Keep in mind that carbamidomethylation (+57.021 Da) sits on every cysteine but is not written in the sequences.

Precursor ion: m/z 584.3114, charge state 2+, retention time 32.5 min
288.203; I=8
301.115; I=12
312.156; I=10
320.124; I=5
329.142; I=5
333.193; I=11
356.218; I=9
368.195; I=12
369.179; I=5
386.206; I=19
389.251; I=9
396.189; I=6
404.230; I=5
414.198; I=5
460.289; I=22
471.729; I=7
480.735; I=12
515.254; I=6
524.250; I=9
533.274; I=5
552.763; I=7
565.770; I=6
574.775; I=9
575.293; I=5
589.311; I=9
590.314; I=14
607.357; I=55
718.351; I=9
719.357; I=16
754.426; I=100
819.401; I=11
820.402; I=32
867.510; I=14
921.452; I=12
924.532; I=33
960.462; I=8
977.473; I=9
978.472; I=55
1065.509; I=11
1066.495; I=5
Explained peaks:
288.203 → y2
301.115 → b4
386.206 → a5
389.251 → y3
396.189 → b5-18
414.198 → b5
460.289 → y4
607.357 → y5
754.426 → y6
867.510 → y7
924.532 → y8
Top candidate: GGEGLFFATLR, 0.99
Modifications: none
Calculated monoisotopic mass: 1166.6084 Da
Mass error: -0.1 ppm
Matched intensity: 47%
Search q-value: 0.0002
From protein: TIGR00266 family protein (MXAN_0412, Q1DF90)
Position in protein: 208-218
Species: Myxococcus xanthus
Precursor neutral mass: 1166.608 Da
Order not shown by the fragments: G1-E3, L10-R11

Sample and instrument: Taxon: Myxococcus xanthus DK 1622. Proteins were cut into peptides with trypsin. The mass spectrometer used was Orbitrap Exploris 480, with HCD as the fragmentation method.